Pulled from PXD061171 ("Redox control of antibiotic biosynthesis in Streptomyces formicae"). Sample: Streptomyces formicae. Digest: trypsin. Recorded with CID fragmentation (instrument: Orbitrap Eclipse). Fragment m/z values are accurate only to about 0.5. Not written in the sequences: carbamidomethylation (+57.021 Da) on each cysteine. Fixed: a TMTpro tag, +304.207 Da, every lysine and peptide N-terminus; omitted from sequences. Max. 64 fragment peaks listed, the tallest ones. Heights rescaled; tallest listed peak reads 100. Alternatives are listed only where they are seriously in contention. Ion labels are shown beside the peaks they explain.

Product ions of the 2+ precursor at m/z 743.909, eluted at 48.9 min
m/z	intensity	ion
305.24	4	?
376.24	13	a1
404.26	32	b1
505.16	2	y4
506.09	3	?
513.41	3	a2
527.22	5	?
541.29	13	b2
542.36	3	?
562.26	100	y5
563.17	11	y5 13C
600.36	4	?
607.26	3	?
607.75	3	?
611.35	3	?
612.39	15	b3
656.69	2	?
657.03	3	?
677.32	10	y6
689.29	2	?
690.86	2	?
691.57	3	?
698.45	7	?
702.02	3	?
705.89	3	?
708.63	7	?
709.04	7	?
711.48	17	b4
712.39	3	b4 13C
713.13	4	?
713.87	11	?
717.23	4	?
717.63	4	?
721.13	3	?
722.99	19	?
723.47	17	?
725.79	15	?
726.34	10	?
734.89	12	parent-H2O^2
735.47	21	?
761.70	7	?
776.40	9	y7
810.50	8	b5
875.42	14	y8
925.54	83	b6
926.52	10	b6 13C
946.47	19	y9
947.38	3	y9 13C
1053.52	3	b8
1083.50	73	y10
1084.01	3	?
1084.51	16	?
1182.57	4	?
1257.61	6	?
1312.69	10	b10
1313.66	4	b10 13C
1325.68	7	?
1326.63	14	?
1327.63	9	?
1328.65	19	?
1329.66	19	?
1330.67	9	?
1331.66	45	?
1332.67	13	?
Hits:
1) VHAVVDGACVR (confidence 99%)
Mods: only the fixed ones
Matched intensity: 57%
Bonds covered: 9 of 10
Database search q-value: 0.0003
Species: Streptomyces formicae